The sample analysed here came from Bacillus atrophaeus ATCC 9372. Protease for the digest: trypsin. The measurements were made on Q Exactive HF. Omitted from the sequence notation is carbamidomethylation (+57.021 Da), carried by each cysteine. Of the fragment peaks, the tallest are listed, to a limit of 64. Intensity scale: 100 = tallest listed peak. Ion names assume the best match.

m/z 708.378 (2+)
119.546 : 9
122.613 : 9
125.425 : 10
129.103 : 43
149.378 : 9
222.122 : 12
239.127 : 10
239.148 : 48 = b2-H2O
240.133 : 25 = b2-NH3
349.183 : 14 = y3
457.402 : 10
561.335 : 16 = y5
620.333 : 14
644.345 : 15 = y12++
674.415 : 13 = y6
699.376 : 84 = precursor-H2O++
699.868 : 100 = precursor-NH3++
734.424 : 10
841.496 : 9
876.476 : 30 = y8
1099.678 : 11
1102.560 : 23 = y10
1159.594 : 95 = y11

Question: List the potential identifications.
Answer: QKGPESDIVLSSR
Reliability: 0.99
Other candidates: -

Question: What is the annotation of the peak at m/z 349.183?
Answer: m/z 349.183 corresponds to y3, i.e. the last 3 residues (SSR), charge 1+.

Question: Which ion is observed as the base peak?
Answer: The peak at m/z 699.868 belongs to precursor-NH3++, i.e. the whole peptide after loss of ammonia.